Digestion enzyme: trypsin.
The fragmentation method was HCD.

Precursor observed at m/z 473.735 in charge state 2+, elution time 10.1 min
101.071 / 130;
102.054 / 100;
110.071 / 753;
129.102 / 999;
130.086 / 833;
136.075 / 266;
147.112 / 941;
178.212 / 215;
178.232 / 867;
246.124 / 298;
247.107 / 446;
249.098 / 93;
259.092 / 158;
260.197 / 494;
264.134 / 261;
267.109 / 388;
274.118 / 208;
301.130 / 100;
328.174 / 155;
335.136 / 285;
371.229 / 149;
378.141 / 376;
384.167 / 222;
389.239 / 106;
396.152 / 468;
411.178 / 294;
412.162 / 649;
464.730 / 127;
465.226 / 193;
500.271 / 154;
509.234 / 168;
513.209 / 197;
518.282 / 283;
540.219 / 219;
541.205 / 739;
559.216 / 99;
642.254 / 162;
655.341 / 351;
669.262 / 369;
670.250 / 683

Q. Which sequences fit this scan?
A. QYHEELK (prob. 0.99)

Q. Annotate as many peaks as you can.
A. 147.112 [y1] | 260.197 [y2] | 389.239 [y3] | 518.282 [y4] | 655.341 [y5] | 328.174 [y5^2] | 129.102 [y1-18] | 130.086 [y1-17] | 371.229 [y3-18] | 500.271 [y4-18] | 274.118 [b2-18] | 411.178 [b3-18] | 412.162 [b3-17] | 540.219 [b4-18] | 541.205 [b4-17] | 669.262 [b5-18] | 670.250 [b5-17] | 335.136 [b5-18^2] | 101.071 [a1] | 264.134 [a2] | 464.730 [precursor-18^2] | 465.226 [precursor-17^2] | 249.098 [int. HE-18] | 259.092 [int. EE] | 267.109 [int. HE] | 301.130 [int. YH] | 378.141 [int. HEE-18] | 396.152 [int. HEE] | 509.234 [int. HEEL] | 559.216 [int. YHEE] | 102.054 [imm(E)] | 110.071 [imm(H)] | 136.075 [imm(Y)]

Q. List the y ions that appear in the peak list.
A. y1, y2, y3, y4 and y5.

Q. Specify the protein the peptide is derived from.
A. Pescadillo homolog (PES, Q9LYK7), residues 504 to 510; it is shared, with other genes numbering 2.

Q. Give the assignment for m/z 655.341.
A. m/z 655.341 is identified as y5, representing the last 5 residues (HEELK), charge 1+.

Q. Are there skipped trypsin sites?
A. Missed sites: 0.